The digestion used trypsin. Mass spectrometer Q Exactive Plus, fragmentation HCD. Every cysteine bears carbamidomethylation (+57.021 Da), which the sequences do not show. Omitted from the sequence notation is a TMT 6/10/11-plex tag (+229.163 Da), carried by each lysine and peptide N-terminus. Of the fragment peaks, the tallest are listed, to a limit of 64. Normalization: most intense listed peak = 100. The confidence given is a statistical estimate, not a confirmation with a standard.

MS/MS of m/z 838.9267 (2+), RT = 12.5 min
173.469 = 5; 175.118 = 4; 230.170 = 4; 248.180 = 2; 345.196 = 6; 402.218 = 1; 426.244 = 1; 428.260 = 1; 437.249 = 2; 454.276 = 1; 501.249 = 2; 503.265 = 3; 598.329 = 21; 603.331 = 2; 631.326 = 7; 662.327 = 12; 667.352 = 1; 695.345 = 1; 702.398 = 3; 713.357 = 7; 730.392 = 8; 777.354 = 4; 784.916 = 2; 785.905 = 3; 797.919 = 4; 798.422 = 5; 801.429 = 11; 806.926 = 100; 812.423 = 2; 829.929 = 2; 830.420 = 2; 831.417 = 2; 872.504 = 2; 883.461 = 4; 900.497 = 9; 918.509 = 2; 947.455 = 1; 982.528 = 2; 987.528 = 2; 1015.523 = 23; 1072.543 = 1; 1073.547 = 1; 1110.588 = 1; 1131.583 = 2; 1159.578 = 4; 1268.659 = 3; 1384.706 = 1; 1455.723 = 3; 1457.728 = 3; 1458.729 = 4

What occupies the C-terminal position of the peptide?
Arginine [R].

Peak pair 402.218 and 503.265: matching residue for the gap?
For a gap of 101.047, the match is threonine (T), with residue mass 101.048.

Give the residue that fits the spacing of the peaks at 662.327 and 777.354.
The two peaks differ by 115.027; this matches asparagine (N) with deamidation, residue mass 115.027.

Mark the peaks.
y1 (175.118) | cleaved tag (230.170) | b1 (345.196) | b2 (402.218) | y4-64 (454.276) | y4-17 (501.249) | b3 (503.265) | y6-64 (598.329) | a4 (603.331) | b4 (631.326) | y6 (662.327) | a5 (702.398) | y7-64 (713.357) | b5 (730.392) | y7 (777.354) | b6 (801.429) | precursor-64(2+) (806.926) | y8-64 (812.423) | precursor-17(2+) (830.420) | a7 (872.504) | y9-64 (883.461) | b7 (900.497) | y9 (947.455) | y10-64 (982.528) | a8 (987.528) | b8 (1015.523) | b9 (1072.543) | b9 iso1 (1073.547) | y11-64 (1110.588) | a10 (1131.583) | b10 (1159.578) | y13-64 (1268.659)

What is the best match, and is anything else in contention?
* DGTQVAVN(+0.98)GSPM(+15.99)VR: 0.99

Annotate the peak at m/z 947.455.
m/z 947.455 is labelled y9, which refers to the last 9 residues (AVNGSPMVR), charge 1+.

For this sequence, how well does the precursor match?
m/z (calc) = 838.9274; error = -0.8 ppm.